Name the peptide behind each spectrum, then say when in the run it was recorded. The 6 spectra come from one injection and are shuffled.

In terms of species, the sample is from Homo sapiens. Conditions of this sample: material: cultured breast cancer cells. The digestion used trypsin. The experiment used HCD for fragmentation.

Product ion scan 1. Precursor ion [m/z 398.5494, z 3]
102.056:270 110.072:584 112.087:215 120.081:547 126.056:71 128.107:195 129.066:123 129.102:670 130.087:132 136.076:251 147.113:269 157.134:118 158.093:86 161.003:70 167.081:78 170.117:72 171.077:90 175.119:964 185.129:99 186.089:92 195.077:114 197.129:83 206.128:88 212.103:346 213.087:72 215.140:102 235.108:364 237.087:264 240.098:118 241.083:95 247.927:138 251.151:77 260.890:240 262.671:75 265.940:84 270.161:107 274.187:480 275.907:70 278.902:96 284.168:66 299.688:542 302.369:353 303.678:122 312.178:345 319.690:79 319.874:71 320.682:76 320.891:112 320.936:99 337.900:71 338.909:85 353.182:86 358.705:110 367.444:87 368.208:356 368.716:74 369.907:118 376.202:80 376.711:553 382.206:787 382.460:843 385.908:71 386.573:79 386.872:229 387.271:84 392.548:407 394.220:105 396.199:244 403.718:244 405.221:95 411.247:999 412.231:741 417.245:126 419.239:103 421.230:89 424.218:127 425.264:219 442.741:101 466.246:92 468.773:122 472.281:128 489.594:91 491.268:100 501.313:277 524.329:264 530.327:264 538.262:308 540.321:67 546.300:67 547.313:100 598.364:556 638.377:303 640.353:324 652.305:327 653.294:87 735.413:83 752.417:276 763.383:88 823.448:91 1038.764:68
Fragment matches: imm(E) = 102.056, imm(H) = 110.072, imm(R-NH3) = 112.087, y1-NH3 = 158.093, y1 = 175.119, y3++ = 206.128, b2-H2O = 240.098, b2-NH3 = 241.083, y4++ = 262.671, y2 = 274.187, y5++ = 319.690, b3-H2O = 353.182, y6++ = 376.711, precursor-H2O+++ = 392.548, y3-NH3 = 394.220, y7-NH3++ = 403.718, y3 = 411.247, y7++ = 412.231, b4-H2O = 424.218, y8++ = 468.773, y4 = 524.329, b5-H2O = 538.262, y5 = 638.377, b6-H2O = 652.305, b6-NH3 = 653.294, y6 = 752.417, y7 = 823.448
Sequences that fit:
1. QELANNLHVR (confident)
Recorded at 43.4 min

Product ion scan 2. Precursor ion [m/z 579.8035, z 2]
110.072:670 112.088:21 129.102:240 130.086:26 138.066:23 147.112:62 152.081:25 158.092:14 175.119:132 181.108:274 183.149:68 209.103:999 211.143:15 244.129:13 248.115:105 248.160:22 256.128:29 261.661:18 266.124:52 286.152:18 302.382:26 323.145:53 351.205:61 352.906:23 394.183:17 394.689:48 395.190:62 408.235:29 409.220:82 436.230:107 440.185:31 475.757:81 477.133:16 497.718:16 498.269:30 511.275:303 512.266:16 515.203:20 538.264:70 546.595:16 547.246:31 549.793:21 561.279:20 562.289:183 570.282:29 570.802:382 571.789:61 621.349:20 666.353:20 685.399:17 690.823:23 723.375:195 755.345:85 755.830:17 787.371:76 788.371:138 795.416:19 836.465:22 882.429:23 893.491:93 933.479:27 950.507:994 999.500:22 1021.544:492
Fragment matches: imm(H) = 110.072, imm(R-NH3) = 112.088, y1-NH3 = 158.092, y1 = 175.119, a2 = 181.108, b2 = 209.103, b3-H2O = 248.115, b3 = 266.124, b4 = 323.145, a5 = 408.235, y3 = 409.220, b5 = 436.230, y9++ = 475.757, y10++ = 511.275, y4 = 538.264, precursor-H2O++ = 570.802, b7 = 621.349, y5 = 666.353, y6 = 723.375, y7 = 836.465, y8 = 893.491, y9-NH3 = 933.479, y9 = 950.507, y10 = 1021.544
Sequences that fit:
1. HAGGLGKEFSR (confident)
Recorded at 30.9 min

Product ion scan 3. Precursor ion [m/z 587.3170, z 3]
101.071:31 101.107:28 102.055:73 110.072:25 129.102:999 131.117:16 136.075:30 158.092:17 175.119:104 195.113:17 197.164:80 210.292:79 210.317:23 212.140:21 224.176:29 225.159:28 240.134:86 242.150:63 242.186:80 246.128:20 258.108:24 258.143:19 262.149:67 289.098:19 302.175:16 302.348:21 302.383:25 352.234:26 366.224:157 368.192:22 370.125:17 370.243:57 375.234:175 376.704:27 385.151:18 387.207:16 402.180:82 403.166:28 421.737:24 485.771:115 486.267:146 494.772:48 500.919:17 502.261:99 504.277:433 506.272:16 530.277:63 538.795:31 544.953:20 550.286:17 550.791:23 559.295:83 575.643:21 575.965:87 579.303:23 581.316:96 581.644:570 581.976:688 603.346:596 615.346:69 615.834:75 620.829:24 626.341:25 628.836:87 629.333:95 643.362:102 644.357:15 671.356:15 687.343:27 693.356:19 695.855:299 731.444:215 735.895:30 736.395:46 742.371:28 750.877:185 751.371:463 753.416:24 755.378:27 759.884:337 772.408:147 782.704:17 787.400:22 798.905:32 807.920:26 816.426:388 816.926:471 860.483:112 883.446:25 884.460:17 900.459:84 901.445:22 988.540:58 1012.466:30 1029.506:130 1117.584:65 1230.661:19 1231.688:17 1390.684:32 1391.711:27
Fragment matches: imm(Q) = 101.071, a1 = 101.107, imm(E) = 102.055, y1-NH3 = 158.092, y1 = 175.119, b2-H2O = 224.176, b2-NH3 = 225.159, internal EK-H2O = 240.134, internal LQ = 242.150, b2 = 242.186, internal EQ = 258.108, internal EK = 258.143, y2 = 262.149, internal QC(+57.02) = 289.098, y5++ = 302.175, b3-H2O = 352.234, y6++ = 366.224, b3 = 370.243, y3 = 375.234, internal C(+57.02)LE-H2O = 385.151, internal LQC(+57.02) = 402.180, internal C(+57.02)LE = 403.166, y7-H2O++ = 421.737, y8-H2O++ = 485.771, y4-H2O = 486.267, y8++ = 494.772, y4 = 504.277, b4 = 530.277, y9-H2O++ = 550.286, y9-NH3++ = 550.791, y9++ = 559.295, b9++ = 579.303, precursor-H2O+++ = 581.316, precursor-NH3+++ = 581.644, precursor-NH3+++ iso1 = 581.976, y5 = 603.346, y10++ = 615.834, b5-NH3 = 626.341, b10++ = 628.836, b10++ iso1 = 629.333, b5 = 643.362, y11-NH3++ = 687.343, b11++ = 693.356, y11++ = 695.855, y6 = 731.444, y12-H2O++ = 750.877, y12-NH3++ = 751.371, b6-NH3 = 755.378, y12++ = 759.884, b6 = 772.408, y13-NH3++ = 807.920, y13++ = 816.426, y13++ iso1 = 816.926, y7 = 860.483, b7-NH3 = 883.446, b7 = 900.459, y8 = 988.540, b8-NH3 = 1012.466, b8 = 1029.506, y9 = 1117.584, y10 = 1230.661, y11 = 1390.684
Sequences that fit:
1. KLQC(+57.02)LEQEKVELSR (confident)
Recorded at 51.2 min

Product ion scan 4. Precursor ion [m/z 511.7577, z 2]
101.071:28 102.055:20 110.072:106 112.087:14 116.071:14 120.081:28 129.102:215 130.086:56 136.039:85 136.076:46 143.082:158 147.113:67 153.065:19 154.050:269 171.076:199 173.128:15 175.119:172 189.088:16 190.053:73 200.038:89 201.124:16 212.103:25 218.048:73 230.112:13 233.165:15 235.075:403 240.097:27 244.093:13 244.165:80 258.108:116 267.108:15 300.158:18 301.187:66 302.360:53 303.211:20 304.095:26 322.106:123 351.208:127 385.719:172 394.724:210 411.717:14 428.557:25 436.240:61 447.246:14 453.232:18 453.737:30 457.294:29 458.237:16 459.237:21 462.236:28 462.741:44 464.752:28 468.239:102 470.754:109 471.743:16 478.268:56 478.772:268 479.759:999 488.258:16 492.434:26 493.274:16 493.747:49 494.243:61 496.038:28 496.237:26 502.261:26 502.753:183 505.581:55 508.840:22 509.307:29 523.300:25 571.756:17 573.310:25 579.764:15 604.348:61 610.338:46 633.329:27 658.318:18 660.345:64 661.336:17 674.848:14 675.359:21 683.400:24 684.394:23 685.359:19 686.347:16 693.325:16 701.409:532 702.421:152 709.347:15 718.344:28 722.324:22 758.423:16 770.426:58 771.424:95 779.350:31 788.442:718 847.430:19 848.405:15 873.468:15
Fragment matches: imm(R-NH3) = 112.087, imm(F) = 120.081, y1-H2O = 129.102, y1-NH3 = 130.086, y1 = 147.113, b2-CH4SO = 171.076, b2 = 235.075, y2 = 244.165, b3-CH4SO = 258.108, y3 = 301.187, b3-H2O = 304.095, b3 = 322.106, y6++ = 351.208, y7-H2O++ = 385.719, y7++ = 394.724, y8-CH4SO++ = 436.240, y8-H2O++ = 459.237, y8++ = 468.239, precursor-CH4SO++ = 479.759, internal SPFR = 488.258, precursor-H2O++ = 502.753, y6 = 701.409, b6 = 722.324, y7-H2O = 770.426, b7 = 779.350, y7 = 788.442
Sequences that fit:
1. SM(+15.99)SPFRGPK (confident)
Recorded at 28.6 min

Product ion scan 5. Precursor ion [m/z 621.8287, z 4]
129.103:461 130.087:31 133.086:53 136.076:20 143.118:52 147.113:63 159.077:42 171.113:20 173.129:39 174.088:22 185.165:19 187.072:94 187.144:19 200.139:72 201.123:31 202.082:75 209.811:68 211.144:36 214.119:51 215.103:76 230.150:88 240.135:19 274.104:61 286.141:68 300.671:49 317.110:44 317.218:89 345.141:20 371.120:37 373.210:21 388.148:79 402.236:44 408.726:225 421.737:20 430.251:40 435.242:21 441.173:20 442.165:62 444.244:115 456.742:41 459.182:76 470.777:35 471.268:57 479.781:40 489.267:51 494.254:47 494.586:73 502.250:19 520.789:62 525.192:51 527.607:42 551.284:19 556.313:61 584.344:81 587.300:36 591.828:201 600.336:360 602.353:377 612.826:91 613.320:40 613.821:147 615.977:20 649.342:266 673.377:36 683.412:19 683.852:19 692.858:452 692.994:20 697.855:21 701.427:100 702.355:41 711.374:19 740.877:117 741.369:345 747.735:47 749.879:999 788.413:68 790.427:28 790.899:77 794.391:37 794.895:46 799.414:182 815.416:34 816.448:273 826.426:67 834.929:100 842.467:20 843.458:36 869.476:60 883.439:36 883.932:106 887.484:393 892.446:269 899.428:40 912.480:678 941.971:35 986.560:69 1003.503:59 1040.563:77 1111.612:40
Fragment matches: y1-H2O = 129.103, y1-NH3 = 130.087, internal AV-CO = 143.118, y1 = 147.113, internal DA-CO = 159.077, internal AV = 171.113, internal SL-CO = 173.129, internal NS-CO = 174.088, internal DA = 187.072, internal KA = 200.139, internal SL = 201.123, internal NS = 202.082, internal VN = 214.119, internal VD = 215.103, b2 = 230.150, internal SDA = 274.104, internal VDA = 286.141, y6++ = 300.671, internal NSD = 317.110, y3 = 317.218, internal SDAA = 345.141, internal ATSL = 373.210, internal NSDA = 388.148, b4 = 402.236, b8++ = 408.726, b9-H2O++ = 435.242, b9++ = 444.244, y9++ = 456.742, b5 = 489.267, y10++ = 520.789, y11++ = 556.313, b6-H2O = 584.344, y12++ = 591.828, y6 = 600.336, b6 = 602.353, y13++ = 649.342, b7-H2O = 683.412, y14-H2O++ = 683.852, y14++ = 692.858, b7 = 701.427, y7-NH3 = 711.374, y15-H2O++ = 740.877, y15-NH3++ = 741.369, y15++ = 749.879, y16-NH3++ = 790.899, y16++ = 799.414, b8 = 816.448, y17++ = 834.929, b9-H2O = 869.476, y18-H2O++ = 883.439, y18-NH3++ = 883.932, b9 = 887.484, y18++ = 892.446, y9 = 912.480, b10 = 986.560, y11 = 1111.612
Sequences that fit:
1. TKATSLVDAVNSDAAKPSQPGEGLK (confident)
Recorded at 60.4 min

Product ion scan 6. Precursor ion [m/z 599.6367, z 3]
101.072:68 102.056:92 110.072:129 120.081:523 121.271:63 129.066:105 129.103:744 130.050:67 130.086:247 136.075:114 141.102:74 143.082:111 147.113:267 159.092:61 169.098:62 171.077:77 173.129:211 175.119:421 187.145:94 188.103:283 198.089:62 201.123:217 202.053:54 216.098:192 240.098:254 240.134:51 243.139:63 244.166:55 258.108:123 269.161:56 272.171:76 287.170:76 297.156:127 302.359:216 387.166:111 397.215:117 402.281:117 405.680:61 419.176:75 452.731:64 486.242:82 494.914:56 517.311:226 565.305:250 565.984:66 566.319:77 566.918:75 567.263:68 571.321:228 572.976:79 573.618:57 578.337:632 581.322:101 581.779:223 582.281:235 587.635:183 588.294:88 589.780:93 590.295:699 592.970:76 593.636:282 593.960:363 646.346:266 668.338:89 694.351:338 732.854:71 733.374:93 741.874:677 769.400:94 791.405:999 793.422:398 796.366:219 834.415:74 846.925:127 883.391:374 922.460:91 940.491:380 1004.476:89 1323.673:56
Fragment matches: imm(Q) = 101.072, imm(E) = 102.056, imm(F) = 120.081, internal TV-CO = 173.129, y1 = 175.119, a2 = 188.103, b2-H2O = 198.089, internal TV = 201.123, b2 = 216.098, internal QE-H2O = 240.098, internal QE = 258.108, a3 = 287.170, b3-H2O = 297.156, y6++ = 397.215, y3 = 402.281, y7-H2O++ = 452.731, y11+++ = 494.914, y4 = 517.311, y9-NH3++ = 581.779, y9-NH3++ iso1 = 582.281, y9++ = 590.295, precursor-H2O+++ = 593.636, precursor-NH3+++ = 593.960, y5 = 646.346, y10++ = 668.338, y11++ = 741.874, y12++ = 791.405, y6 = 793.422, y7 = 922.460, b8 = 1004.476
Sequences that fit:
1. NTVFRQEEFEDVKR (confident)
Recorded at 53.2 min